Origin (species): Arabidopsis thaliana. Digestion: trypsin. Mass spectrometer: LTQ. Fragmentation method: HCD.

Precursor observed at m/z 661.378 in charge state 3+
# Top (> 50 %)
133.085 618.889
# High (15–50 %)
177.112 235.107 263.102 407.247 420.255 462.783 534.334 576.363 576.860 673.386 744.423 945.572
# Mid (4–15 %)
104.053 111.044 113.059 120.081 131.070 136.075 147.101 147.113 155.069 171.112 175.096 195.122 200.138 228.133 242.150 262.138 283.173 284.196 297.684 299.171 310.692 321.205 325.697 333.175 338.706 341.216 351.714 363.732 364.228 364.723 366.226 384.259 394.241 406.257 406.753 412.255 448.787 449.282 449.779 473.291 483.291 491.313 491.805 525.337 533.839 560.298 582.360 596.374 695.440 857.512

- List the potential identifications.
  IGLAGLAVMGQNLALNIADK (0.99)

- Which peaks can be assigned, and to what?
  104.05 [M immonium], 147.11 [y1], 171.11 [b2], 262.14 [y2], 284.20 [b3], 333.18 [y3], 384.26 [a5], 394.24 [b5-H2O], 412.26 [b5], 420.26 [y8-H2O++], 525.34 [b6], 560.30 [y5], 596.37 [b7], 673.39 [y6], 695.44 [b8], 744.42 [y7], 857.51 [y8]

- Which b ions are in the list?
  b2, b3, b5, b6, b7 and b8.